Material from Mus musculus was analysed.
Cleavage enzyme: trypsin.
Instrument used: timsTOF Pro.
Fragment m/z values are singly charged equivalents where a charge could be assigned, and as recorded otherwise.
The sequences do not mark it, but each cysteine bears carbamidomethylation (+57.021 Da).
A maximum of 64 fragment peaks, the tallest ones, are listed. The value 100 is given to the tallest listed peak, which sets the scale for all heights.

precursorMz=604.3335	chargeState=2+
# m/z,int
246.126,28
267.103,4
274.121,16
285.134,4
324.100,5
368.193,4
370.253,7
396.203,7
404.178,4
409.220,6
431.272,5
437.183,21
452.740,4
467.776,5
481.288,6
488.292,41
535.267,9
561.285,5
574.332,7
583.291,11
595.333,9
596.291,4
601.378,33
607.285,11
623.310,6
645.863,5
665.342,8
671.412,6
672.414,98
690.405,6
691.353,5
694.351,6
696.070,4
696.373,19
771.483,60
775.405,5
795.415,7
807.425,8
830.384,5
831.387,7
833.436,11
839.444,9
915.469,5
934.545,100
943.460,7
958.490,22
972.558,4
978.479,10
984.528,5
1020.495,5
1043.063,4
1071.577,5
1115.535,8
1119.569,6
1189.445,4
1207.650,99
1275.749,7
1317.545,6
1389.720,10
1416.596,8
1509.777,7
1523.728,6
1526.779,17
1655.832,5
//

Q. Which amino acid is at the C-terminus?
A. It is arginine (R).

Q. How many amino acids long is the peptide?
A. The peptide is 10 residues long.

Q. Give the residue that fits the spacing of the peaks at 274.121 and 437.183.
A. The gap equals 163.062 and corresponds to tyrosine (Y), which has a residue mass of 163.063.

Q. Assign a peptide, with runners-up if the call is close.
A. CIYVAIGQKR
Probability: 99%
Also possible: none

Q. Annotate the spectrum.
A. [(246.126, "a2"), (274.121, "b2"), (431.272, "y3"), (437.183, "b3"), (467.776, "y8++"), (488.292, "y4"), (595.333, "p-H2O++"), (601.378, "y5"), (607.285, "b5"), (672.414, "y6"), (771.483, "y7"), (934.545, "y8"), (1207.650, "p")]

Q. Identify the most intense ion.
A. Ion: y8. m/z: 934.545. Corresponds to the last 8 residues (YVAIGQKR), charge 1+.

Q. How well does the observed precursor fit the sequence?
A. The expected m/z is 604.3344, making the error -1.5 ppm.